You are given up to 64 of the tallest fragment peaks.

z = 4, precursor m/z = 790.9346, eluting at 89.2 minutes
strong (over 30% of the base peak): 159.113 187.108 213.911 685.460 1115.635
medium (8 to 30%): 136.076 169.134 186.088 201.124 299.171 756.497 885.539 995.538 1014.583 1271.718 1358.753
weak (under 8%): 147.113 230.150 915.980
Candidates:
1) SVLGQLGITKVFSN[+0.9840]GADLSGVTEEAPLKLSK as its M+1 isotope (prob. 80%)
Peak annotations: {"y1": 147.113, "y4 3+": 159.113, "int GQ": 186.088, "b2": 187.108, "int LS": 201.124, "int TK": 230.150, "int LGQ": 299.171, "y6": 685.460, "y7": 756.497, "y8": 885.539, "y9": 1014.583, "y10": 1115.635, "y12": 1271.718, "y13": 1358.753}

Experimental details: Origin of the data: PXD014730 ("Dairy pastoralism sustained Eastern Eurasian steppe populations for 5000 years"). The sample: organism: Homo sapiens (ancient); material: dental calculus; extract: demineralized, SP3 protein extraction. The proteins were cleaved with trypsin. The data come from Q Exactive.